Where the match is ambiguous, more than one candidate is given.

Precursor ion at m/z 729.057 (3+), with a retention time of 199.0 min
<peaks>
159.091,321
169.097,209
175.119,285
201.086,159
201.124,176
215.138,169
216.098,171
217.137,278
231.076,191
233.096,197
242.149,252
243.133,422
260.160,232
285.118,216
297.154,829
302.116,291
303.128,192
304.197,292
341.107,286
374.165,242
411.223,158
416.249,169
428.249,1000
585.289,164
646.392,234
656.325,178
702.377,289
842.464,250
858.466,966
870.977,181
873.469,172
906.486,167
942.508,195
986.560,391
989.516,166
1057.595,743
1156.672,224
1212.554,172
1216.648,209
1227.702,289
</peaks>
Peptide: SSQAAAEVDVAVAKPDLSSALR (90%)
Bond coverage: 10 of 21
Precursor neutral mass: 2184.149 Da
Ion assignments: y1 (175.119) | int. AVA (242.149) | b3-H2O (285.118) | b3 (303.128) | b4 (374.165) | y6 (646.392) | y8 (858.466) | y17^2+ (870.977) | y18^2+ (906.486) | y9 (986.560) | y10 (1057.595) | y11 (1156.672) | y12 (1227.702)

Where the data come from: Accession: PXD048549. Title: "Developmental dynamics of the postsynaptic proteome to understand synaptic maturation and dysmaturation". Species listed for the study: Callithrix jacchus and Mus musculus. The sample: health: normal; time: adult; extract: postsynaptic density fraction. Protein cleavage by trypsin. The peptide ions were fragmented by HCD; the mass spectrometer was Q Exactive HF-X.